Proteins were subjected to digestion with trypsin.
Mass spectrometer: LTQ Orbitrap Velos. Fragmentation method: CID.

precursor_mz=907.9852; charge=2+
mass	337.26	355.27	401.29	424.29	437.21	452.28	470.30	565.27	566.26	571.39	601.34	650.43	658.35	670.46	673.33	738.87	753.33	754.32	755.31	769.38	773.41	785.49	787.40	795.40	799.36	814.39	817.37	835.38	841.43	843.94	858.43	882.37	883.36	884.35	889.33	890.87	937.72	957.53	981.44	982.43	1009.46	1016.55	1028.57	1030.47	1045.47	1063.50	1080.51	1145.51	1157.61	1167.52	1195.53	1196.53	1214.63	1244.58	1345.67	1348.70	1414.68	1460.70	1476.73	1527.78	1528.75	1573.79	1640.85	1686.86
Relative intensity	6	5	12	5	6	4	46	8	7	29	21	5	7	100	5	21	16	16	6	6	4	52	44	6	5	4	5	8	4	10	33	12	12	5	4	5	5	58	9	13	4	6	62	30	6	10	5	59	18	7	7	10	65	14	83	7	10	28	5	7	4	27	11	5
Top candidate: KILDMGQ[Deamidated]AGDN[Deamidated]VGLLLR, 99%
PTMs: deamidation on Q7 and deamidation on N11 | Calculated monoisotopic mass: 1813.9608 Da | Intensity explained: 76% | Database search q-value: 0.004 | Precursor neutral mass: 1813.956 Da | Residues whose order the peaks leave open: G9-D10, G13-L14
Fragment ions: 337.26 (b3-H2O), 355.27 (b3), 401.29 (y3), 452.28 (b4-H2O), 470.30 (b4), 571.39 (y5), 601.34 (b5), 658.35 (b6), 670.46 (y6), 673.33 (y13^2), 769.38 (b7-H2O), 785.49 (y7), 787.40 (b7), 843.94 (y16^2), 858.43 (b8), 957.53 (y9), 1028.57 (y10), 1030.47 (b10), 1145.51 (b11), 1157.61 (y11), 1214.63 (y12), 1244.58 (b12), 1345.67 (y13), 1414.68 (b14), 1460.70 (y14), 1527.78 (b15), 1573.79 (y15), 1640.85 (b16), 1686.86 (y16)